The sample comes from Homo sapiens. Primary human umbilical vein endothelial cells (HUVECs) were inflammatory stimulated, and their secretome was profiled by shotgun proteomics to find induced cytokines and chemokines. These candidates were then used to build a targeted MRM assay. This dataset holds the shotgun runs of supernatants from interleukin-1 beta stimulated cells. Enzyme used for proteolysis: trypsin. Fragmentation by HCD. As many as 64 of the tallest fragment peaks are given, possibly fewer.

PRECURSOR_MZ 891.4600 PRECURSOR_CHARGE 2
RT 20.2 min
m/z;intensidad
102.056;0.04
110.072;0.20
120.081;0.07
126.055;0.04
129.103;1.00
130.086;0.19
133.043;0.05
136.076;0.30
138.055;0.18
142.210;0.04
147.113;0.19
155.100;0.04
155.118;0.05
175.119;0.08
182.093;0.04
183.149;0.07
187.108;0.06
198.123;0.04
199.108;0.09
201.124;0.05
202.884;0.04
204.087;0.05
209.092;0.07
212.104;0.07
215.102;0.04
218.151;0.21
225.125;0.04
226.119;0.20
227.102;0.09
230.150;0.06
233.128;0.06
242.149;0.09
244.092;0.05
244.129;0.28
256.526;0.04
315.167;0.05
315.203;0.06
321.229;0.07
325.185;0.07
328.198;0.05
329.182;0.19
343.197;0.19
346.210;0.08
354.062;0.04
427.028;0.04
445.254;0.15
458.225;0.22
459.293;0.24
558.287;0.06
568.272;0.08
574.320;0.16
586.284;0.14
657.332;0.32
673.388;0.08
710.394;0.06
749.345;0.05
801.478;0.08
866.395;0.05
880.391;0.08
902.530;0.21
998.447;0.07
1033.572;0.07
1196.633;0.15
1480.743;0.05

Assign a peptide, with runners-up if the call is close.
KDVDGAYMTKVDLQAK
Chance of being right: 0.99

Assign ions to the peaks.
129.103 [y1-H2O] | 130.086 [y1-NH3] | 136.076 [Y immonium] | 147.113 [y1] | 187.108 [int(DV-CO)] | 201.124 [y2-NH3] | 215.102 [int(DV)] | 218.151 [y2] | 226.119 [b2-H2O] | 227.102 [b2-NH3] | 230.150 [int(TK)] | 242.149 [int(LQ)] | 244.092 [int(DGA)] | 244.129 [b2] | 315.203 [a3] | 325.185 [b3-H2O] | 328.198 [y3-H2O] | 329.182 [y3-NH3] | 343.197 [b3] | 346.210 [y3] | 458.225 [b4] | 459.293 [y4] | 558.287 [a6] | 568.272 [b6-H2O] | 574.320 [y5] | 586.284 [b6] | 673.388 [y6] | 749.345 [b7] | 801.478 [y7] | 880.391 [b8] | 902.530 [y8] | 1033.572 [y9] | 1196.633 [y10]

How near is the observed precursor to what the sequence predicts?
The deviation from the calculated m/z of 891.4587 is +1.4 ppm.